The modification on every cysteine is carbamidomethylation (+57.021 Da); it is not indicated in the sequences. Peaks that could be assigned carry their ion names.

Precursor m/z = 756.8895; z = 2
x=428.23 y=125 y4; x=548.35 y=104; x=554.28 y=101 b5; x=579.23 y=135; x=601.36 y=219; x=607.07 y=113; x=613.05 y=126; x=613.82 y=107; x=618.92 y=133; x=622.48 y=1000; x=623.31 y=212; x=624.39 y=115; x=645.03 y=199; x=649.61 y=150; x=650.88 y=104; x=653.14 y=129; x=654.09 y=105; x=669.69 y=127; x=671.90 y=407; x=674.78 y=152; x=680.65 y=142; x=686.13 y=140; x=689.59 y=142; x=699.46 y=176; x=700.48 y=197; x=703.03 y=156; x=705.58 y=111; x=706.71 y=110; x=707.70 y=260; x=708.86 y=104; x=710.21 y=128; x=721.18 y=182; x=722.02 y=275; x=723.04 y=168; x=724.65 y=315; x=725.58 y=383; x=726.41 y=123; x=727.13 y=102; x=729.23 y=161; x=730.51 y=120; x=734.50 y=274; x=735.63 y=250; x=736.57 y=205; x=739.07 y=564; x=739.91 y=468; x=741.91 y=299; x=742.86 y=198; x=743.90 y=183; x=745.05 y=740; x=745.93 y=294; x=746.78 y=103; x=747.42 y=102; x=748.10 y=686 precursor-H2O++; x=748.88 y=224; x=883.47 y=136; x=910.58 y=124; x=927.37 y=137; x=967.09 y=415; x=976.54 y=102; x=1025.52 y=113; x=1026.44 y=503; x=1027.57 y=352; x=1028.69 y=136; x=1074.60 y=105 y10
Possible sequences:
1. LPEVDLEM[Oxidation]AAGPVR	fairly high, 90%
Modifications: oxidation on M8; Molecular formula: C65H109N17O22S; Calculated monoisotopic mass: 1511.7654 Da; Backbone bonds with an ion: 3 of 13; From protein: carotenoid 9,10-dioxygenase (KP509_01G061900, A0A8T2VKA3); Protein's organism: Ceratopteris richardii; Residues the ladder does not order: L1-V4, L6-A10, G11-R14

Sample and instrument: Source species: Ceratopteris richardii. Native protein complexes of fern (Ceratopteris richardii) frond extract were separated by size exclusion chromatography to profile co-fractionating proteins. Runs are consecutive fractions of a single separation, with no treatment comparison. Digestion enzyme: trypsin. The instrument in this experiment was Orbitrap Fusion. The fragment scans are low resolution (about ±0.5 m/z).